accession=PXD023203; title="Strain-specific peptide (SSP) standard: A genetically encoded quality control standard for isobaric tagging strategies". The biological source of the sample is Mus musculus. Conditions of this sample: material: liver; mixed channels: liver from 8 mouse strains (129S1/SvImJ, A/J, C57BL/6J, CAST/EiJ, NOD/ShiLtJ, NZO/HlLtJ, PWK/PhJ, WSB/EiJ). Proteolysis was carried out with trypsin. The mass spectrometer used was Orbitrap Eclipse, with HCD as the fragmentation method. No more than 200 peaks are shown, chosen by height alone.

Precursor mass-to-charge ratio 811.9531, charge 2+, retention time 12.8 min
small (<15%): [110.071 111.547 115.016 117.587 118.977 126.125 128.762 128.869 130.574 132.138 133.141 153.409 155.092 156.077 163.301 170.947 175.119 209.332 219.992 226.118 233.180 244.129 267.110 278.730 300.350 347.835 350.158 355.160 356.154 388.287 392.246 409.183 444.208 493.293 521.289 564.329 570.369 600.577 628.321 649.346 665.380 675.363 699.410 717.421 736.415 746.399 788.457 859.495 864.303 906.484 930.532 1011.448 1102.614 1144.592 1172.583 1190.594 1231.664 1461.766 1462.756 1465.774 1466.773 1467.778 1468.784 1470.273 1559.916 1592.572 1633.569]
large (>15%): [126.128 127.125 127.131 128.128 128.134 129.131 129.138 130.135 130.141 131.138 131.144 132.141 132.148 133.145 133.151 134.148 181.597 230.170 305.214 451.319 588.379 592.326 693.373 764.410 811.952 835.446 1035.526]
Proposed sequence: (tmtpro)-SEATAAAEHK(tmtpro)
How sure: almost certain, 99%
Molecular formula: C57[13C]14H117N15[15N]4O23
Calculated mass: 1621.8921 Da
Cleavages seen: 9 of 9
Organism: Mus musculus
Observed mass: 1621.892 Da
Order taken from the database: none
Interpreted peaks: [(110.071, "imm(H)"), (126.125, "reporter"), (126.128, "reporter"), (127.125, "reporter"), (127.131, "reporter"), (128.128, "reporter"), (128.134, "reporter"), (129.131, "reporter"), (129.138, "reporter"), (130.135, "reporter"), (130.141, "reporter"), (131.138, "reporter"), (131.144, "reporter"), (132.138, "reporter"), (132.141, "reporter"), (132.148, "reporter"), (133.141, "reporter"), (133.145, "reporter"), (133.151, "reporter"), (134.148, "reporter"), (226.118, "int(ATA-H2O)"), (244.129, "int(ATA)"), (267.110, "int(EH)"), (305.214, "tag ion"), (392.246, "b1"), (409.183, "int(AAEH)"), (451.319, "y1"), (493.293, "a2"), (521.289, "b2"), (564.329, "a3"), (570.369, "y2-H2O"), (588.379, "y2"), (592.326, "b3"), (665.380, "a4"), (675.363, "b4-H2O"), (693.373, "b4"), (699.410, "y3-H2O"), (717.421, "y3"), (736.415, "a5"), (746.399, "b5-H2O"), (764.410, "b5"), (788.457, "y4"), (811.952, "parent^2"), (835.446, "b6"), (859.495, "y5"), (906.484, "b7"), (930.532, "y6"), (1035.526, "b8"), (1102.614, "y8"), (1144.592, "a9"), (1172.583, "b9"), (1231.664, "y9")]